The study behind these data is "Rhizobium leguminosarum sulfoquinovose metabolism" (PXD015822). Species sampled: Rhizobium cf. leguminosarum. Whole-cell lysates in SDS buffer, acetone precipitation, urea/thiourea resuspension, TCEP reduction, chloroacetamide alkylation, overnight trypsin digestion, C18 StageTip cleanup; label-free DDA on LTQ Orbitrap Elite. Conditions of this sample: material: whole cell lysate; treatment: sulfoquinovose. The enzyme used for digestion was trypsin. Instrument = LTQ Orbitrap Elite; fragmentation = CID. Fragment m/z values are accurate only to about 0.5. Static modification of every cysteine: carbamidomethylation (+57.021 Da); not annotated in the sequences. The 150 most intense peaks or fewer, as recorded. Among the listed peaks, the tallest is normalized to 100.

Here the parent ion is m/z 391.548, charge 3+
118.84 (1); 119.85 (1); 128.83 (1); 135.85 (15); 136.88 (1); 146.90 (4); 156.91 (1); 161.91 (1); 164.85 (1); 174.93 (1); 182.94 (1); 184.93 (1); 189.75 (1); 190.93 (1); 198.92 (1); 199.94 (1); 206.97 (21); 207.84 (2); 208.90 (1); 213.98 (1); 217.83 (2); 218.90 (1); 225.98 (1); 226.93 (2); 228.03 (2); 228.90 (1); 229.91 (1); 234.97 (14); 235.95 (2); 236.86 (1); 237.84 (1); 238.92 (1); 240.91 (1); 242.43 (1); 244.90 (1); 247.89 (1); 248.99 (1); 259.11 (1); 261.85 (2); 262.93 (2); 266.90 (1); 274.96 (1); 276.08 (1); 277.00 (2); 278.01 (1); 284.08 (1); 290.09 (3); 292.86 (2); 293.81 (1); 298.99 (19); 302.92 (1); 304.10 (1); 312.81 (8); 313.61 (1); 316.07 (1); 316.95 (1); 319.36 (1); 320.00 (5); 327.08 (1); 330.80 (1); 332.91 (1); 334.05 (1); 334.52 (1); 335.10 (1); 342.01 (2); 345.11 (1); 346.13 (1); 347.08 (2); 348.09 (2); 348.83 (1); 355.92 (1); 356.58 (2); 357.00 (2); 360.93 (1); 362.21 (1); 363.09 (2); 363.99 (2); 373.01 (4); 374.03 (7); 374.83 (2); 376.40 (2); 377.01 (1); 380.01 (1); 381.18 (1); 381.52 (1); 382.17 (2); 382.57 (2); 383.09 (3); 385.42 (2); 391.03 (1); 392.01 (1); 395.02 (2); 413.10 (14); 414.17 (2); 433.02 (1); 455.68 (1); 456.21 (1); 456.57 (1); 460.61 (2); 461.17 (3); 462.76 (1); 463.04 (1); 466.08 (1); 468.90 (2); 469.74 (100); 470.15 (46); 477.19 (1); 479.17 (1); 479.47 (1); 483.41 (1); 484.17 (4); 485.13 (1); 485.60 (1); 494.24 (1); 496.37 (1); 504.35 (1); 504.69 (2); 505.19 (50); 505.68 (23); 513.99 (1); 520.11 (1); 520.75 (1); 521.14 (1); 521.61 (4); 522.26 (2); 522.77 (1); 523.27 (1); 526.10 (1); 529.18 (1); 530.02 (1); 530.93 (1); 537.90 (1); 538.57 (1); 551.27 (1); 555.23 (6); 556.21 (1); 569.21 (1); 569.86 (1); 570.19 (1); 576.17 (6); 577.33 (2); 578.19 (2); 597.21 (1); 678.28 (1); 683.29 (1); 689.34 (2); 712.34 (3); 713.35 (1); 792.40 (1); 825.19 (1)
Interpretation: YALLDLAEHK, probability 99%
Modified residues: none
Formula: C54H85N13O16
Explained intensity: 53%
Bond coverage: 7 of 9
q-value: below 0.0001
Observed mass: 1171.622 Da
Residues the ladder does not order: E8-H9
Fragment matches: 469.74 = y8^2+, 505.19 = y9^2+, 206.97 = a2 or y3^2+, 298.99 = y5^2+, 135.85 = imm(Y), 413.10 = y3, 234.97 = b2, 576.17 = b5, 320.00 = a3, 146.90 = y1, 484.17 = y4, 461.17 = b4, 712.34 = y6, 290.09 = y5-H2O^2+, 356.58 = y6^2+, 689.34 = b6, 414.17 = y3 13C, 577.33 = b5 13C, 713.35 = y6 13C, 485.13 = y4 13C